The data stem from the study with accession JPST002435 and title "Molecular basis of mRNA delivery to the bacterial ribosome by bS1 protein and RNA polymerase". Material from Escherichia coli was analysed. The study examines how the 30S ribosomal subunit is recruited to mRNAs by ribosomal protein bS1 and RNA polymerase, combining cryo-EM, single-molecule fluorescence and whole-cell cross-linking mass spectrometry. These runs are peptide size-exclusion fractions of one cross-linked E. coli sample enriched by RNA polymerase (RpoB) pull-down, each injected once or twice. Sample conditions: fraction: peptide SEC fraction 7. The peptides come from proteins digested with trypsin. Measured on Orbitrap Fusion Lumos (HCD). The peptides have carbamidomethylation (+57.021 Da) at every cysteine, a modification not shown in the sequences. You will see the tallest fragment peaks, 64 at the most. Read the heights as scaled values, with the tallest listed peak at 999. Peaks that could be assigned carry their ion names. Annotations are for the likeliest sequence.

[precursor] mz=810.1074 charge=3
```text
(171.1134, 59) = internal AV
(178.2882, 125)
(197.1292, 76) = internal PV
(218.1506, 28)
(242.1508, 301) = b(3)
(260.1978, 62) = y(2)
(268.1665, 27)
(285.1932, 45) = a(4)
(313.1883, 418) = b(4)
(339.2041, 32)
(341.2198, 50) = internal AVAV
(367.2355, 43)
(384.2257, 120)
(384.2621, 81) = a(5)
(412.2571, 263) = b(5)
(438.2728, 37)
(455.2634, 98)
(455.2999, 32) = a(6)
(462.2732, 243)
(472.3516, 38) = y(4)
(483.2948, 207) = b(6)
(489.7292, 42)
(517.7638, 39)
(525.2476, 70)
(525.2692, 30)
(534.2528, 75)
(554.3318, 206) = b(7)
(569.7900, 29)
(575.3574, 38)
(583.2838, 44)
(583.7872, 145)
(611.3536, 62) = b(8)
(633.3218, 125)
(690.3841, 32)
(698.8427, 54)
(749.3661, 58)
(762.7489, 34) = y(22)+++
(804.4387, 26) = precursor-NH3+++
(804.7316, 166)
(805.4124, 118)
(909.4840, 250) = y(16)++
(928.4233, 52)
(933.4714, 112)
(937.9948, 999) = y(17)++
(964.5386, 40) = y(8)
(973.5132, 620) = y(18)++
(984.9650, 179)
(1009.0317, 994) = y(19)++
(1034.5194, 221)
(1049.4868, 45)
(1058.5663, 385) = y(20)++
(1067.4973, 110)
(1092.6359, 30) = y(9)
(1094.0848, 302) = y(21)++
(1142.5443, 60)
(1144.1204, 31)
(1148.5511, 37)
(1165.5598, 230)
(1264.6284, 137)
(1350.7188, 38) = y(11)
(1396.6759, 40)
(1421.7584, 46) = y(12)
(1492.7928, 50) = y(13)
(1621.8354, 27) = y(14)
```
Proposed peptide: AAVAVAAGPVEAAEEKTEFDVILK
Assignment confidence: near certain, 99%
Mods: none
Formula: C109H178N26O36
Theoretical neutral mass: 2427.2897 Da
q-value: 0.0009
Source protein: Large ribosomal subunit protein bL12 (rplL, P0A7K4)
Taxon: Escherichia coli
Peptide ends: one end was not made by the enzyme
Order taken from the database: P9-V10, T17-D20, V21-I22, L23-K24